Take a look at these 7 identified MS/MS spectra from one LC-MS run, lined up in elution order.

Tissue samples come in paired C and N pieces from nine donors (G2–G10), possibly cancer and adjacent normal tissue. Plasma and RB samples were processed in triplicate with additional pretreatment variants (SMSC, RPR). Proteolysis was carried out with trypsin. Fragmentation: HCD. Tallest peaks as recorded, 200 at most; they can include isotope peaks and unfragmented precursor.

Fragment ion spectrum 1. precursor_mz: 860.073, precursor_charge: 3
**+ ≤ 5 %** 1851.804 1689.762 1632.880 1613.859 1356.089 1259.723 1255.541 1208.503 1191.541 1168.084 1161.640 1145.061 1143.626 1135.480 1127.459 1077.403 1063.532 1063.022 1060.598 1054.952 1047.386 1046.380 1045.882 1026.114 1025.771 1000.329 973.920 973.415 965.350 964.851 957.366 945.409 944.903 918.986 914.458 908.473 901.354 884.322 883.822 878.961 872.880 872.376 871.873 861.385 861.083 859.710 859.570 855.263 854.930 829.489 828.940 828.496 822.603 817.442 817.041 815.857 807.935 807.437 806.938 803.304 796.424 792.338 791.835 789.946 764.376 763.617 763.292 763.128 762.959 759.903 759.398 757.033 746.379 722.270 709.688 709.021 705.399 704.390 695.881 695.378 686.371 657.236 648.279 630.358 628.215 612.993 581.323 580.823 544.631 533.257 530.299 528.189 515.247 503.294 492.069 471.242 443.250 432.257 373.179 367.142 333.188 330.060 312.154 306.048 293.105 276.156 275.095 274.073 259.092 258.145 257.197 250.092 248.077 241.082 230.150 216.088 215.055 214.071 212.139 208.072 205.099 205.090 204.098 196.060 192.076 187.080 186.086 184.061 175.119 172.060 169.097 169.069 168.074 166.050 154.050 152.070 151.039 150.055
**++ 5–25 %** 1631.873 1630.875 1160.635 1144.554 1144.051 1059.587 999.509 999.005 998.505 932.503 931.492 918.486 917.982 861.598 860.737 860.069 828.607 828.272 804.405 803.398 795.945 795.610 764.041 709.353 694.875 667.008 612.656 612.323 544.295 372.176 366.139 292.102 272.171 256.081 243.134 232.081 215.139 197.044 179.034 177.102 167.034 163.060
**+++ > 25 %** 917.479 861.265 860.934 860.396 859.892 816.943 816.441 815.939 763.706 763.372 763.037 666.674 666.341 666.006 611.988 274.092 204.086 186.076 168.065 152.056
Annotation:
Y0²⁺ 815.939
Y0²⁺ iso1 816.441
oxonium HexNAc 204.086
oxonium NeuAc-H2O 274.092
Y1³⁺ 611.988
Y0²⁺ iso2 816.943
Y1²⁺ 917.479
oxonium HexNAc-H2O 186.076
oxonium HexNAc-2H2O 168.065
Y1³⁺ iso1 612.323
oxonium HexHexNAc 366.139
Y1²⁺ iso1 917.982
y8 803.398
p³⁺ 860.069
Y0 1630.875
Y0 iso1 1631.873
oxonium NeuAc 292.102
y9 931.492
b3 372.176
b2 243.134
Y1³⁺ iso2 612.656
y11 1160.635
Y0³⁺ 544.295
Y1²⁺ iso2 918.486
y10 1059.587
y8 iso1 804.405
y13²⁺ 694.875
a2 215.139
y9 iso1 932.503
int TK 230.150
y5 503.294
Y0 iso2 1632.880
oxonium NeuAc-H2O iso1 275.095
Y0³⁺ iso1 544.631
Y0²⁺ iso3 817.442
oxonium HexNAc iso1 205.090
y14²⁺ 759.398
int EE 259.092
y1 175.119
y11 iso1 1161.640
y12²⁺ 630.358
Y1³⁺ iso3 612.993
y11²⁺ 580.823
y13²⁺ iso1 695.378
oxonium HexNAc-2H2O iso1 169.069
b3 iso1 373.179
y10 iso1 1060.598
y11²⁺ iso1 581.323
int VAS 258.145
oxonium NeuAc iso1 293.105
y7 746.379
int EE-H2O 241.082
Y1²⁺ iso3 918.986
y13²⁺ iso2 695.881
y3 333.188
int KK 257.197
oxonium HexHexNAc iso1 367.142
oxonium HexNAc-H2O iso1 187.080
y14²⁺ iso1 759.903
int TK-H2O 212.139
Suggested sequence: IEEVTKKGNEAVASR + O-linked sugar of composition HexNAc1Hex1NeuAc2 (+947.323 Da) (site open)
Confidence in the match: 90%
Alternatives: -

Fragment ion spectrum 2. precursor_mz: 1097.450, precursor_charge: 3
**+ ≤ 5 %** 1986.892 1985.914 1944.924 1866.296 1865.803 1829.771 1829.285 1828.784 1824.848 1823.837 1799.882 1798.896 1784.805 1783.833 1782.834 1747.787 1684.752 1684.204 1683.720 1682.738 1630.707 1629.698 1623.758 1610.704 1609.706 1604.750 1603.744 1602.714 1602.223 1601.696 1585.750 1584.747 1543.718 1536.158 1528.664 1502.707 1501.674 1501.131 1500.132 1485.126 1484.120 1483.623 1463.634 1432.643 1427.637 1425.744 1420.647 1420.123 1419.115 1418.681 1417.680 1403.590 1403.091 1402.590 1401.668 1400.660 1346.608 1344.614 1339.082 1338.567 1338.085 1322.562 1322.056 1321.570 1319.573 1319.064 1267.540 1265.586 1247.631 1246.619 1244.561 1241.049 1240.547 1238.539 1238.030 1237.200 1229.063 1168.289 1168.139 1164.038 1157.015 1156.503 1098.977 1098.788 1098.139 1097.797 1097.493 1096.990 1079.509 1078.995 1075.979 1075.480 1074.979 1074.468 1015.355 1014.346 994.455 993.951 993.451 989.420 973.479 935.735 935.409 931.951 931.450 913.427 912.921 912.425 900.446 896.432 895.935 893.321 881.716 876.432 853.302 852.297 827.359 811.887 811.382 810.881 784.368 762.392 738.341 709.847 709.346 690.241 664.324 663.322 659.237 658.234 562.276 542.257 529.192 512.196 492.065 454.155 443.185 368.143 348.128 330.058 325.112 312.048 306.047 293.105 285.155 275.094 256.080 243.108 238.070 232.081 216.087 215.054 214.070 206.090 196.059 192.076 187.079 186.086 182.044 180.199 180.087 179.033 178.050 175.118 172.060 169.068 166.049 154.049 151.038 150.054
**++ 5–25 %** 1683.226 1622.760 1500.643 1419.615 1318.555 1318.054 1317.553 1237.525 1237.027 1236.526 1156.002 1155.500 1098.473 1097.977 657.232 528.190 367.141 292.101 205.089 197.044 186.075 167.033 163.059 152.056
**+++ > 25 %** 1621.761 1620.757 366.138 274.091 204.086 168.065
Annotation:
oxonium HexNAc 204.086
oxonium HexHexNAc 366.138
oxonium HexNAc-2H2O 168.065
Y1 1620.757
oxonium NeuAc-H2O 274.091
Y1 iso1 1621.761
oxonium HexNAc-H2O 186.075
oxonium HexHexNAcNeuAc 657.232
oxonium NeuAc 292.101
Y1 iso2 1622.760
oxonium HexHexNAc iso1 367.141
oxonium HexNAc iso1 205.089
oxonium Hex2HexNAc 528.190
Y5²⁺ iso1 1156.002
Y5²⁺ 1155.500
Y0 1417.680
Y1²⁺ 810.881
oxonium HexHexNAcNeuAc iso1 658.234
oxonium HexNAc-2H2O iso1 169.068
Y4²⁺ 1074.468
Y5²⁺ iso2 1156.503
Y4²⁺ iso1 1074.979
oxonium NeuAc-H2O iso1 275.094
Y1²⁺ iso1 811.382
y5 663.322
Y0 iso1 1418.681
Y1 iso3 1623.758
oxonium HexHexNAc iso2 368.143
y1 175.118
oxonium Hex2HexNAc iso1 529.192
Y2²⁺ iso1 912.921
Y2 1823.837
Y3²⁺ iso1 993.951
Y2²⁺ 912.425
Y4²⁺ iso2 1075.480
Y1²⁺ iso2 811.887
Y3²⁺ 993.451
oxonium HexNAc-H2O iso1 187.079
b5 542.257
Y3²⁺ iso2 994.455
y7 876.432
int NQ 243.108
Y2²⁺ iso2 913.427
oxonium HexHexNAcNeuAc iso2 659.237
y5 iso1 664.324
Y4²⁺ iso3 1075.979
oxonium NeuAc iso1 293.105
Y2 iso1 1824.848
Suggested sequence: AENQVNVTC[Carbamidomethyl]QVR plus an N-glycan near 1873 Da; its composition is open
Confidence in the match: 90%
Alternatives: -

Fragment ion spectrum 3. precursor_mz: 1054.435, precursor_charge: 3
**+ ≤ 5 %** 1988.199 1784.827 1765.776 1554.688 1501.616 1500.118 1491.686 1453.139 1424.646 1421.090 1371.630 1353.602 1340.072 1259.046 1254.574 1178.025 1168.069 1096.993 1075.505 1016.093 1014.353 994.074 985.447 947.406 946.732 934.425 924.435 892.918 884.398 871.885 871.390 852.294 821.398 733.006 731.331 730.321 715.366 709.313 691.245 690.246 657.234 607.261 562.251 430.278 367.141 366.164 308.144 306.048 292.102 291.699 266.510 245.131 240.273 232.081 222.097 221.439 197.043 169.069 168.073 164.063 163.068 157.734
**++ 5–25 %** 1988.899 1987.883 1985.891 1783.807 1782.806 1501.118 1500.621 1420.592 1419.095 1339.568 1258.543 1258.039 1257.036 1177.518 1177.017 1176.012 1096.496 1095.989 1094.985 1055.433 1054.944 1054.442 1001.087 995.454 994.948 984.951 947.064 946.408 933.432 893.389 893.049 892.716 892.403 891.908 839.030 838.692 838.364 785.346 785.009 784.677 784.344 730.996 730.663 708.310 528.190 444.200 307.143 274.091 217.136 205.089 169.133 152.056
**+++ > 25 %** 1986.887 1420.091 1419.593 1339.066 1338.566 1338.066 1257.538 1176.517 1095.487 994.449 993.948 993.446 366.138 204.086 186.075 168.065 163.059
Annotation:
oxonium HexNAc 204.086
Y1²⁺ 993.446
Y1²⁺ iso1 993.948
Y5²⁺ iso1 1338.566
oxonium HexNAc-2H2O 168.065
Y1²⁺ iso2 994.449
Y3²⁺ iso1 1176.517
Y5²⁺ iso2 1339.066
oxonium HexHexNAc 366.138
Y1 iso1 1986.887
Y5²⁺ 1338.066
Y2²⁺ iso1 1095.487
Y4²⁺ iso1 1257.538
oxonium HexNAc-H2O 186.075
Y3²⁺ 1176.012
Y2²⁺ 1094.985
Y1 1985.891
Y3²⁺ iso2 1177.017
Y4²⁺ 1257.036
Y1²⁺ iso3 994.948
Y4²⁺ iso2 1258.039
Y2²⁺ iso2 1095.989
Y3³⁺ iso1 784.677
Y5²⁺ iso3 1339.568
Y1 iso2 1987.883
Y4³⁺ iso1 838.692
Y4²⁺ iso3 1258.543
y5 708.310
Y3³⁺ 784.344
a2 217.136
Y3³⁺ iso2 785.009
Y3²⁺ iso3 1177.518
Y0 iso1 1783.807
y3 444.200
Y4³⁺ 838.364
Y0²⁺ iso1 892.403
Y4³⁺ iso2 839.030
Y2²⁺ iso3 1096.496
Y0²⁺ 891.908
y2 307.143
oxonium Hex2HexNAc 528.190
Y1 iso3 1988.899
oxonium HexNAc iso1 205.089
Y0 1782.806
Y3³⁺ iso3 785.346
oxonium HexHexNAc iso1 367.141
y4 607.261
b2 245.131
b13-NH3²⁺ 730.321
b10 1075.505
y6 821.398
oxonium HexNAc-2H2O iso1 169.069
y5 iso1 709.313
b5 562.251
y2 iso1 308.144
Suggested sequence: LMSTEASQNITYHC[Carbamidomethyl]K plus an N-glycan near 1378 Da; its composition is open
Confidence in the match: 90%
Alternatives: -

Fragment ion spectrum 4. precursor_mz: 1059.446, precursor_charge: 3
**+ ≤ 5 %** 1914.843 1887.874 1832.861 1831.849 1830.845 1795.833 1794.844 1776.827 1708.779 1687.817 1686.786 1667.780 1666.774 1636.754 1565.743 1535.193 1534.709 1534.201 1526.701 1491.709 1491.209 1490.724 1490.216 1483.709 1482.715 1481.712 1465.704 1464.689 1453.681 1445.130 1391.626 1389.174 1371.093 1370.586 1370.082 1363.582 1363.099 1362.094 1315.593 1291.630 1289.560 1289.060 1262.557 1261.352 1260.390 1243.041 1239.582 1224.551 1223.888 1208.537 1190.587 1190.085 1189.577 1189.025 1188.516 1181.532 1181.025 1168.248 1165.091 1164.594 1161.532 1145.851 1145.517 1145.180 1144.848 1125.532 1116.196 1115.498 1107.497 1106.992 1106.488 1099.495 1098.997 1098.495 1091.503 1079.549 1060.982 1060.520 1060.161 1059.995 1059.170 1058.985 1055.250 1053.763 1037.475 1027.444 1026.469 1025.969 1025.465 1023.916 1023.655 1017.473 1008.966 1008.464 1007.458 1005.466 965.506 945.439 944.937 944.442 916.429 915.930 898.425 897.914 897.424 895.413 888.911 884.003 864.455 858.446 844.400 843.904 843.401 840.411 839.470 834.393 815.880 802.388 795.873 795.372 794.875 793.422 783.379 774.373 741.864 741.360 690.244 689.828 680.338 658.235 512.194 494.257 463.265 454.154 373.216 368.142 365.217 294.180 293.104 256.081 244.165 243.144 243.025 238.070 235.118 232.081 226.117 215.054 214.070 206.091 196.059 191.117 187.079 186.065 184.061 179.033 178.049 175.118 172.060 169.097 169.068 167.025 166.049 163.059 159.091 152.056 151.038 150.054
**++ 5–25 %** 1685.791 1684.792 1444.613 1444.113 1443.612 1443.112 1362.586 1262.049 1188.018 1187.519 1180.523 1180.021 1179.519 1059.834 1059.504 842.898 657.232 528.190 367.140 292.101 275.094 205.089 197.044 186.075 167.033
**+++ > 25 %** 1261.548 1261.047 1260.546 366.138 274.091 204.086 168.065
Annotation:
oxonium HexNAc 204.086
oxonium HexHexNAc 366.138
oxonium HexNAc-2H2O 168.065
oxonium NeuAc-H2O 274.091
oxonium HexNAc-H2O 186.075
oxonium NeuAc 292.101
oxonium HexHexNAcNeuAc 657.232
Y1 1684.792
Y1 iso1 1685.791
Y5²⁺ iso1 1188.018
Y1²⁺ 842.898
oxonium HexHexNAc iso1 367.140
oxonium HexNAc iso1 205.089
Y5²⁺ 1187.519
oxonium Hex2HexNAc 528.190
oxonium NeuAc-H2O iso1 275.094
Y1²⁺ iso1 843.401
Y5²⁺ iso2 1188.516
Y0 1481.712
Y4²⁺ 1106.488
Y1+Fuc 1830.845
Y4²⁺ iso1 1106.992
oxonium HexNAc-2H2O iso1 169.068
y5 680.338
Y1+Fuc iso1 1831.849
Y0 iso1 1482.715
Y0²⁺ 741.360
Y2²⁺ 944.442
Y1 iso2 1686.786
oxonium HexHexNAcNeuAc iso1 658.235
Y3²⁺ iso1 1025.969
Y3²⁺ 1025.465
Y2+Fuc²⁺ 1017.473
Y0²⁺ iso1 741.864
immonium W 159.091
Y1+Fuc²⁺ iso1 916.429
Y4²⁺ iso2 1107.497
y9 1125.532
Y2²⁺ iso1 944.937
b2-NH3 226.117
Y1+Fuc iso2 1832.861
y6 793.422
y3 365.217
Y1+Fuc²⁺ 915.930
Y1²⁺ iso2 843.904
oxonium HexNAc-H2O iso1 187.079
Y2²⁺ iso2 945.439
oxonium HexHexNAcFuc 512.194
oxonium NeuAc iso1 293.104
Y1²⁺ iso3 844.400
Y0 iso2 1483.709
y2 294.180
oxonium HexHexNAc iso2 368.142
oxonium HexNAc iso2 206.091
Y5²⁺ iso3 1189.025
int KN 243.144
Y3²⁺ iso2 1026.469
Suggested sequence: NKN[Glycan:HexNAc3Hex4Fuc1NeuAc1]C[Carbamidomethyl]TAIWEAFK
Confidence in the match: 90%
Alternatives: -
Formula: C131H206N22O66S | Backbone bonds with an ion: 5 of 11 | Residues whose order the peaks leave open: N1-N3, C4-A6, W8-E9, F11-K12

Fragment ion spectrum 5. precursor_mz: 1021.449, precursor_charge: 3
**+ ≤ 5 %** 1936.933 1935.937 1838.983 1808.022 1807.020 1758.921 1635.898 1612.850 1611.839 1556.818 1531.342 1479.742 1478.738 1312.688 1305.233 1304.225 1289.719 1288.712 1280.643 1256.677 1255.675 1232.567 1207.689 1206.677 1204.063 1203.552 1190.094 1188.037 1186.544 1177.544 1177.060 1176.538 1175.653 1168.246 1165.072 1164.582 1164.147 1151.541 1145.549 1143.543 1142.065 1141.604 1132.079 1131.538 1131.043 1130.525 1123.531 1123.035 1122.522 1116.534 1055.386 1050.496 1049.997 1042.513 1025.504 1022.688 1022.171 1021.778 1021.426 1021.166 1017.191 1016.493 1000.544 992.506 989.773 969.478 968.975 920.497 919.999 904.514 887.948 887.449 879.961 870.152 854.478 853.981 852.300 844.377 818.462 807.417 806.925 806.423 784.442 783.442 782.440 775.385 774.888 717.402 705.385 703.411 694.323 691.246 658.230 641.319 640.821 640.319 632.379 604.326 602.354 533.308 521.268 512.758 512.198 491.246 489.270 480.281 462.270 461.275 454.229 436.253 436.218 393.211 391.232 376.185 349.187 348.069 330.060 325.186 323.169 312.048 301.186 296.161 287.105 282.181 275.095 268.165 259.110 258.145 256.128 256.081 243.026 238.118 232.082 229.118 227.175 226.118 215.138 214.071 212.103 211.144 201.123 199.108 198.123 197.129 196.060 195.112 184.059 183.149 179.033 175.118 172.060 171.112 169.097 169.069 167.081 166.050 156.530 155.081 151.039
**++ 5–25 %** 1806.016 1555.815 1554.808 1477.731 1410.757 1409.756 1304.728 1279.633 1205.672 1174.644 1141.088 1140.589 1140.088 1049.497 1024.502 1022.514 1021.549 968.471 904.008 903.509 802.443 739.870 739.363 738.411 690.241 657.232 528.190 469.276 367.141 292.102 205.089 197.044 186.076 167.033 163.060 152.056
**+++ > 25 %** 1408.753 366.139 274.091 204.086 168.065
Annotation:
oxonium HexNAc 204.086
oxonium HexHexNAc 366.139
oxonium HexNAc-2H2O 168.065
oxonium NeuAc-H2O 274.091
Y1 1408.753
oxonium HexNAc-H2O 186.076
Y1 iso1 1409.756
oxonium NeuAc 292.102
oxonium Hex2HexNAc 528.190
Y1+Fuc 1554.808
Y1+Fuc iso1 1555.815
oxonium HexHexNAcNeuAc 657.232
Y0 1205.672
Y1 iso2 1410.757
Y5²⁺ 1049.497
oxonium HexHexNAc iso1 367.141
oxonium HexNAc iso1 205.089
Y4²⁺ 968.471
oxonium NeuAc-H2O iso1 275.095
Y5²⁺ iso1 1049.997
Y4²⁺ iso1 968.975
Y5²⁺ iso2 1050.496
b4 489.270
b3 376.185
Y0 iso1 1206.677
Y1+Fuc iso2 1556.818
Y4²⁺ iso2 969.478
oxonium HexNAc-2H2O iso1 169.069
b5 602.354
Y2²⁺ iso1 806.925
Y4 1935.937
a4 461.275
Y2 1611.839
y5 604.326
Y2²⁺ 806.423
y4 491.246
oxonium HexHexNAcFuc 512.198
oxonium HexHexNAcNeuAc iso1 658.230
Y2 iso1 1612.850
Y0 iso2 1207.689
int II 227.175
Y4 iso1 1936.933
Suggested sequence: LDFIILN[Glycan:HexNAc3Hex5Fuc1NeuAc1]ETK
Confidence in the match: 90%
Alternatives: -
Formula: C127H208N16O69 | Backbone bonds with an ion: 4 of 9 | Residues whose order the peaks leave open: L1-F3, N7-K10

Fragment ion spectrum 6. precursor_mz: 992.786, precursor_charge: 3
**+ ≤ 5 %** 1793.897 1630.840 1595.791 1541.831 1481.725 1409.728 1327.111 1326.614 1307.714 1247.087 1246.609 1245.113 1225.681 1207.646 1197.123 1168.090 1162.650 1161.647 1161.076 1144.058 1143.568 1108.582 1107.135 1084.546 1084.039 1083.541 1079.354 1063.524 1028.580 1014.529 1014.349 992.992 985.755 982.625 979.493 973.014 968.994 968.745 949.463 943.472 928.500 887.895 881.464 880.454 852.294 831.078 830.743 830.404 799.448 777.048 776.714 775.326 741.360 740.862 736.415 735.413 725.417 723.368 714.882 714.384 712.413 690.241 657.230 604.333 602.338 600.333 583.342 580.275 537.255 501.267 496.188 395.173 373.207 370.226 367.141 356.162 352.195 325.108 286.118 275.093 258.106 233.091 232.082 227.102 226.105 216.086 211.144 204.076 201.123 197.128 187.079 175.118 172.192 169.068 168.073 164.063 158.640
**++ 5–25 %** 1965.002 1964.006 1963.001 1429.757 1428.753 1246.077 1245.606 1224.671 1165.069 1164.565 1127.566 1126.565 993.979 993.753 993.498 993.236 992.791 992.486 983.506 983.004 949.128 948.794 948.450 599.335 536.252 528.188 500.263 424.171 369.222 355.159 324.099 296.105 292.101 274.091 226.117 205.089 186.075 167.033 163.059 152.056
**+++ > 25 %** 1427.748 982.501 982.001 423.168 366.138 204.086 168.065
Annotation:
oxonium HexNAc 204.086
Y1²⁺ iso1 982.501
oxonium HexNAc-2H2O 168.065
oxonium HexHexNAc 366.138
b3 423.168
Y1²⁺ 982.001
oxonium HexNAc-H2O 186.075
y3 369.222
b2 324.099
Y1²⁺ iso2 983.004
a2 296.105
Y1 1963.001
b4 536.252
oxonium Hex2HexNAc 528.188
Y3²⁺ 1164.565
oxonium HexNAc iso1 205.089
Y1 iso1 1964.006
y5 599.335
Y1²⁺ iso3 983.506
Y1 iso2 1965.002
Y3²⁺ iso1 1165.069
y11 1224.671
b3 iso1 424.171
y4 500.263
oxonium HexHexNAc iso1 367.141
y11-NH3 1207.646
a3 395.173
y11 iso1 1225.681
Y3³⁺ iso1 777.048
y3 iso1 370.226
oxonium HexNAc-2H2O iso1 169.068
Y5²⁺ 1326.614
int SI 201.123
y3-NH3 352.195
y1 175.118
Y5²⁺ iso1 1327.111
int IP 211.144
y4 iso1 501.267
y5 iso1 600.333
Y0²⁺ 880.454
y7 799.448
oxonium HexNAc-H2O iso1 187.079
b4 iso1 537.255
b8-H2O 943.472
y9 1014.529
Y3³⁺ 776.714
y6 712.413
Y2²⁺ 1083.541
Suggested sequence: C[Carbamidomethyl]YVIPLNTSIVMPPR carrying about 1216 Da of N-glycan of unsettled composition
Confidence in the match: 90%
Alternatives: -

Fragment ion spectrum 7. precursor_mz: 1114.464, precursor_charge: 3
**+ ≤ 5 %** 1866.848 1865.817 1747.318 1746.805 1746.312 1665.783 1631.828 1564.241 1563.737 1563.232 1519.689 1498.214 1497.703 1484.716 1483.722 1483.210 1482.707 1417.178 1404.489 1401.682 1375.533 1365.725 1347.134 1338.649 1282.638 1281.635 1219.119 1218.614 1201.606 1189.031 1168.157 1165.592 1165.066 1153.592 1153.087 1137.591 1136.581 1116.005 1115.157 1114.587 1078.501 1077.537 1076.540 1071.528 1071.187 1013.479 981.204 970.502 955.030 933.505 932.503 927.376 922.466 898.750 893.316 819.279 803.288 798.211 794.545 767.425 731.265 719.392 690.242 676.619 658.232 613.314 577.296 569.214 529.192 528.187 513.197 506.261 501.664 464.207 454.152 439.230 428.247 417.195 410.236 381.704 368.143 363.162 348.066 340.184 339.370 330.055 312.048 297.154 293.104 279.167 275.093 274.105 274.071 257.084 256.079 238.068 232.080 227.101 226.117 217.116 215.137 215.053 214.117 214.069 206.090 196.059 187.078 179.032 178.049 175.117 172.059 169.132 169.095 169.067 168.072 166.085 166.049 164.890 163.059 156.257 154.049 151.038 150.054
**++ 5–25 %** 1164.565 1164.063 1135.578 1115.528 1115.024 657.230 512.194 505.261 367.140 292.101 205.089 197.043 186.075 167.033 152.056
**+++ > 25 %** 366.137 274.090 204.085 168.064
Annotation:
oxonium HexNAc 204.085
oxonium HexHexNAc 366.137
oxonium HexNAc-2H2O 168.064
oxonium NeuAc-H2O 274.090
oxonium HexNAc-H2O 186.075
oxonium HexHexNAcNeuAc 657.230
oxonium NeuAc 292.101
oxonium HexHexNAc iso1 367.140
y4 505.261
Y1 1135.578
oxonium HexNAc iso1 205.089
oxonium HexHexNAcFuc 512.194
oxonium HexHexNAcNeuAc iso1 658.232
oxonium NeuAc-H2O iso1 275.093
oxonium Hex2HexNAc 528.187
Y1 iso1 1136.581
int PE 227.101
Y1+Fuc 1281.635
y4 iso1 506.261
int LPE 340.184
oxonium NeuAc iso1 293.104
oxonium HexNAc-H2O iso1 187.078
Y0 932.503
oxonium HexNAc-2H2O iso1 169.067
b2 214.117
oxonium HexNAc iso2 206.090
Y1+Fuc iso1 1282.638
y6 719.392
oxonium HexHexNAc iso2 368.143
b4-H2O 410.236
oxonium Hex2HexNAc iso1 529.192
oxonium HexHexNAcFuc iso1 513.197
b7 767.425
Y2 1338.649
b3-H2O 297.154
Y0 iso1 933.505
Y2+Fuc 1484.716
Y1 iso2 1137.591
y1 166.085
int TL 215.137
Suggested sequence: NVTLPEIF, glycosylated (about 2409 Da of glycan, composition uncertain)
Confidence in the match: 90%
Alternatives: -